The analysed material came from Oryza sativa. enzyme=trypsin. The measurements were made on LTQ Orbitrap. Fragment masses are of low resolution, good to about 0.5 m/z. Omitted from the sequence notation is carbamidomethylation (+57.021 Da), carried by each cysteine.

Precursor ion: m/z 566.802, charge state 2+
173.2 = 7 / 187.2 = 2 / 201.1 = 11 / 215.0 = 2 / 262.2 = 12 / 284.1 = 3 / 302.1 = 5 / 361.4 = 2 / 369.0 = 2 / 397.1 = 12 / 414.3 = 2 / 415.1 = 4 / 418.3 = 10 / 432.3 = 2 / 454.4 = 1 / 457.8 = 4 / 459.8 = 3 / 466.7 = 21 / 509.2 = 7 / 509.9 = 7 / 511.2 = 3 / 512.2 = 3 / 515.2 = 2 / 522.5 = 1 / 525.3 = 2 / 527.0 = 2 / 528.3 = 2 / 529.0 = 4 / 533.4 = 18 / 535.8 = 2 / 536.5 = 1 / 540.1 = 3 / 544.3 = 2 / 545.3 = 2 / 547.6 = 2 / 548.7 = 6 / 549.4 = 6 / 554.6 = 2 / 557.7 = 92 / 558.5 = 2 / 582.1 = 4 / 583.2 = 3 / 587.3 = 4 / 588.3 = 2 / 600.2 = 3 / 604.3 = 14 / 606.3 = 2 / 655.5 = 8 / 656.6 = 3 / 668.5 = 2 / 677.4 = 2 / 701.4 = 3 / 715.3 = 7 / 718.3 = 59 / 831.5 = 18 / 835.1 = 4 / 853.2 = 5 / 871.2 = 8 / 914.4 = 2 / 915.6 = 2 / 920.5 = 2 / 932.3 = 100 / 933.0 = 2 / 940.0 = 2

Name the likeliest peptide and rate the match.
TVTINADGVSR
Posterior probability: 99%
Alternatives: none in contention

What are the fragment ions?
932.3 y9, 557.7 prec-H2O²⁺, 718.3 y7, 466.7 y9²⁺, 533.4 y5, 831.5 y8, 604.3 y6, 397.1 b4-H2O, 262.2 y2, 201.1 b2, 418.3 y4, 871.2 b9, 173.2 a2, 715.3 b7, 302.1 b3, 587.3 y6-NH3, 415.1 b4, 511.2 b5-H2O, 284.1 b3-H2O, 701.4 y7-NH3, 914.4 y9-H2O

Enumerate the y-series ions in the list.
y2, y4, y5, y6, y7, y8 and y9.

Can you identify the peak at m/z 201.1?
The signal at m/z 201.1 is annotated b2: the first 2 residues (TV), charge 1+.